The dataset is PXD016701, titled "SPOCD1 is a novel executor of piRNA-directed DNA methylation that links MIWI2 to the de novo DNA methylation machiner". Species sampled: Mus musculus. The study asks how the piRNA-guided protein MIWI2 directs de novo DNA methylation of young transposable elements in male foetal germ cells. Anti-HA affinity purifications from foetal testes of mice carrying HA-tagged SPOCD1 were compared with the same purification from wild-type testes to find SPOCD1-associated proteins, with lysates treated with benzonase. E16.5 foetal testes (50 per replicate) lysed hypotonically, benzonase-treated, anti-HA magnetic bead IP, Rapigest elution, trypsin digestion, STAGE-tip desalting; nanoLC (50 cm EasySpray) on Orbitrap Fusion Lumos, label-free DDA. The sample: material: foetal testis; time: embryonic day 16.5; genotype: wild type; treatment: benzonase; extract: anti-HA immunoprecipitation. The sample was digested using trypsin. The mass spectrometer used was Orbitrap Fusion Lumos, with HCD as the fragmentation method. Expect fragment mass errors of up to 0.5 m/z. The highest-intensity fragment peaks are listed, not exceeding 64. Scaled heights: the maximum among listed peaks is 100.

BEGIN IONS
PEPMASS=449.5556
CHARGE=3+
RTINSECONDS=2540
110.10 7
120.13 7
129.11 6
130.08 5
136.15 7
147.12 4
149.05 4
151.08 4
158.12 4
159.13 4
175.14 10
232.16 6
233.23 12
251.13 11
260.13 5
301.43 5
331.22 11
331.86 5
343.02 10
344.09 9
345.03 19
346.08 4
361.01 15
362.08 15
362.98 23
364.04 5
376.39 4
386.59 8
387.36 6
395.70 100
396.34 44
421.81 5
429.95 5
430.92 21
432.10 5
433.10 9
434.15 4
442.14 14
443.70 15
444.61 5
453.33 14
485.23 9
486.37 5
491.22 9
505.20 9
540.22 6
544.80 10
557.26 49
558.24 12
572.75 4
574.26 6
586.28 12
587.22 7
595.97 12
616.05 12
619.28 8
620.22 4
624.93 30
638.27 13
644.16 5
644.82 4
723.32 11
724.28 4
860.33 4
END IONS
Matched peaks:
m/z 175.14: y1
m/z 361.01: y2
m/z 505.20: y4
m/z 331.22: y5^2
m/z 395.70: y6^2
m/z 453.33: y7^2
m/z 595.97: y10^2
m/z 442.14: b4
m/z 557.26: b5
m/z 421.81: b7^2
m/z 129.11: a1
m/z 443.70: p-H2O^3
m/z 159.13: immonium W
m/z 558.24: b5 iso1
Candidate sequences:
  RGLDDERGSWR	very strong, 99%
PTMs: none
Chemical formula: C55H87N21O19
Cleavages seen: 7 of 10
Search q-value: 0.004
Protein: Eukaryotic translation initiation factor 3 subunit A (Eif3a, P23116)
Taxon: Mus musculus
Stretches of unproven order: G2-D4, G8-S9